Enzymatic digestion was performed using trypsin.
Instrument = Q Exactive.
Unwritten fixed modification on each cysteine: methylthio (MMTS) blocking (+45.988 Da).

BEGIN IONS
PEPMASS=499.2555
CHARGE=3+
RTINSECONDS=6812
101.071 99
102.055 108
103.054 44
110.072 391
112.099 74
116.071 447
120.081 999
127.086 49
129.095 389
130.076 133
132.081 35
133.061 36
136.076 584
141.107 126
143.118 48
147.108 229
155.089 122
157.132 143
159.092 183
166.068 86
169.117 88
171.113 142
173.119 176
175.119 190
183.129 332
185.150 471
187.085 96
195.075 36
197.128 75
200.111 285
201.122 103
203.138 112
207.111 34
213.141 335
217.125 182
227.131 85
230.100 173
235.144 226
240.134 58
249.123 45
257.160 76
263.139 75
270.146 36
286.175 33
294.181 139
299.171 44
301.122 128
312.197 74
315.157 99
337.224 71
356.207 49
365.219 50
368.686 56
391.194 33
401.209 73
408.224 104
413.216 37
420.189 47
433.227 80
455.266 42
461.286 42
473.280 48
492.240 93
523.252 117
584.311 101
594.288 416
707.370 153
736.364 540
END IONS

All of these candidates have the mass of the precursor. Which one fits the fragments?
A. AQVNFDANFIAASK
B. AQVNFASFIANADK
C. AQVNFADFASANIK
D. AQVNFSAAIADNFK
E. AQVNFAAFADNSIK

Answer: D
Ion types: b and y; matched: 2 for A, 3 for B, 3 for C, 7 for D and 3 for E.

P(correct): 0.95
Peak identities: 294.181 (y2+) | 408.224 (y3+) | 523.252 (y4+) | 594.288 (y5+) | 707.370 (y6+) | 299.171 (b3+) | 413.216 (b4+) | 391.194 (y3-NH3+) | 101.071 (imm(Q)) | 120.081 (imm(F))